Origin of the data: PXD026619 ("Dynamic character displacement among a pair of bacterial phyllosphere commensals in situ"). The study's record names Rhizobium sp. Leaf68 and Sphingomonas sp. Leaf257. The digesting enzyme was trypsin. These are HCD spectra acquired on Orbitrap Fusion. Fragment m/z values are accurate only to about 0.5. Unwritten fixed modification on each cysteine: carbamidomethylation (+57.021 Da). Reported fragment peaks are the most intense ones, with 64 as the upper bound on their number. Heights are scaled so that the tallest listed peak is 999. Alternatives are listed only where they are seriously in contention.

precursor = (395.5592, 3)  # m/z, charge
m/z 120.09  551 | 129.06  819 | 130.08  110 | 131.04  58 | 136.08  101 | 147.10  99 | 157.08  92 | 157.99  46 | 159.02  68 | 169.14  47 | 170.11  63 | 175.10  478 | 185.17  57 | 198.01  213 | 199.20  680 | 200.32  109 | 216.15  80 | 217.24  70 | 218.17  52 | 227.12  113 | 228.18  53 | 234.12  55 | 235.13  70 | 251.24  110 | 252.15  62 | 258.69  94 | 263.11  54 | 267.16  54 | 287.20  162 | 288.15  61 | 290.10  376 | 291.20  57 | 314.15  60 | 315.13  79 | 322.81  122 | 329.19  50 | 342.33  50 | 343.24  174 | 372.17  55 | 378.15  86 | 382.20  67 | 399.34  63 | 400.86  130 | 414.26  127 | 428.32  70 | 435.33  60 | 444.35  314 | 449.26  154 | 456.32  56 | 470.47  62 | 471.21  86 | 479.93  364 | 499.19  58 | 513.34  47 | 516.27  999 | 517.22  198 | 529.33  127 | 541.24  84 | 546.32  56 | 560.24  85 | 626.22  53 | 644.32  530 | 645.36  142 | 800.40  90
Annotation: 175.10 = y1+, 290.10 = y2+, 516.27 = y4+, 258.69 = y4++, 644.32 = y5+, 322.81 = y5++, 372.17 = y6++, 800.40 = y7+, 400.86 = y7++, 444.35 = y8++, 479.93 = y9++, 227.12 = b2+, 541.24 = b6+, 157.08 = y1-H2O+, 499.19 = y4-NH3+, 199.20 = a2+, 517.22 = y4+ iso1, 645.36 = y5+ iso1
Match: LIASGVKPEDR (confidence 99%)
Precursor mass error: -0.3 ppm
Backbone bonds with an ion: 8 of 10
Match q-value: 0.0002
Neutral mass: 1183.656 Da